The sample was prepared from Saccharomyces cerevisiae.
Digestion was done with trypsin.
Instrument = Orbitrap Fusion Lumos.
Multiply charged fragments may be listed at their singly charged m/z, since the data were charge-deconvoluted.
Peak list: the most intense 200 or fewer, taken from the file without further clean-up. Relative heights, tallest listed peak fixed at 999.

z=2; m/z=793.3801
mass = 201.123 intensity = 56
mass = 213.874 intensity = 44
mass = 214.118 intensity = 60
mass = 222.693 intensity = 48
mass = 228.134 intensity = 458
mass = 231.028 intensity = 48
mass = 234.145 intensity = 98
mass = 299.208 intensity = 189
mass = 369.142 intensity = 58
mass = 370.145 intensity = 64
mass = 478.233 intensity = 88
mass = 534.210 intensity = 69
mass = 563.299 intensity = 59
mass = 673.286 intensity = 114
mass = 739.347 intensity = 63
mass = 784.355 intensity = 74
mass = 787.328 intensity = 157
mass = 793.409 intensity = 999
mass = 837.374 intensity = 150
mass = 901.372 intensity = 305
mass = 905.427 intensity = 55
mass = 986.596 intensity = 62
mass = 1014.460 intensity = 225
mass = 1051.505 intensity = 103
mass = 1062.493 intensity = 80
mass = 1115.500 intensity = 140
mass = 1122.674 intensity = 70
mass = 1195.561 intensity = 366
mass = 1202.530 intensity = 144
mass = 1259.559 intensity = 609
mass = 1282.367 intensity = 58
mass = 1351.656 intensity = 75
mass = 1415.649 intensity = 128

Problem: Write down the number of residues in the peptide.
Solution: Its length is 15 residues.

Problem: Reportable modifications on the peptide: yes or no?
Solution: Yes, it has oxidation on M13.

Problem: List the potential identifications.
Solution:
* AVGVGSTLNNSEM[+15.9949]YK, probability 99%

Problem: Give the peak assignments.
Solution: 673.286: y5, 787.328: y6, 901.372: y7, 1014.460: y8, 1115.500: y9, 1202.530: y10, 1259.559: y11, 1415.649: y13, 228.134: b3, 837.374: y7-CH4SO, 1051.505: y9-CH4SO, 1195.561: y11-CH4SO, 1351.656: y13-CH4SO, 214.118: int. GVG

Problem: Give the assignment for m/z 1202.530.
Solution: Assignment for m/z 1202.530: y10, i.e. the last 10 residues (STLNNSEMYK), charge 1+.